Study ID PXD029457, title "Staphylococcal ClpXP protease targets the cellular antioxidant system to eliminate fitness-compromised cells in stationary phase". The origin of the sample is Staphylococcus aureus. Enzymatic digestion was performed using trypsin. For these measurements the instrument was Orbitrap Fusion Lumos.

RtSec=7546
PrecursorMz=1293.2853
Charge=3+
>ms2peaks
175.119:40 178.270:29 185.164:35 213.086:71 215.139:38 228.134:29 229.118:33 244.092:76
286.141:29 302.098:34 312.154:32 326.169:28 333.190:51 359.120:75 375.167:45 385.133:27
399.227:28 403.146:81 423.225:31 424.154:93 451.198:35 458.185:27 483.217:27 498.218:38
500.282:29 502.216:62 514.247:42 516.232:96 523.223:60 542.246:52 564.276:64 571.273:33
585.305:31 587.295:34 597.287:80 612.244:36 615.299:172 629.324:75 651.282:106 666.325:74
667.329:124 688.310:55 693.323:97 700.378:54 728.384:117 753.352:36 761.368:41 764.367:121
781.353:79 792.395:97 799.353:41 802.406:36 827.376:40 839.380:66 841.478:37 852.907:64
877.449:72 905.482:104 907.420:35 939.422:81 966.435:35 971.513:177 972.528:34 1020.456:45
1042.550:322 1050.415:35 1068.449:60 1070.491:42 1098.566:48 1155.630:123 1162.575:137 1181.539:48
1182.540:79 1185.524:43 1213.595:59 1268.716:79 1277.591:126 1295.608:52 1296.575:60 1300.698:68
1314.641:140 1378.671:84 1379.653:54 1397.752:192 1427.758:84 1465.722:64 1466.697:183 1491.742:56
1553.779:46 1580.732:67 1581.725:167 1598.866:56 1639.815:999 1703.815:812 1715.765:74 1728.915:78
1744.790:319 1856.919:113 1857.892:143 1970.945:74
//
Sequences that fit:
#1 FEM[+15.9949]VQILDENGNVVNEDLVPDLTDEQLVELM[+15.9949]ER (99%)
PTMs: oxidation on M3 and oxidation on M31 | Formula: C165H265N41O62S2 | Cleavages seen: 16 of 32 | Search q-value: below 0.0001
Assignments: y14-64 at 1639.815, y14 at 1703.815, y9 at 1162.575, y10 at 1277.591, b6 at 764.367, b5 at 651.282, y7 at 905.482, y5 at 693.323, y6 at 792.395, b3 at 424.154, y11 at 1378.671, DEN internal at 359.120, y5-64 at 629.324, b7 at 877.449, y4 at 564.276, b4 at 523.223, y12 at 1491.742, PDLTD internal at 542.246, y1 at 175.119, y7-64 at 841.478, y3 at 451.198, VPD internal at 312.154, y4-64 at 500.282, PDL internal at 326.169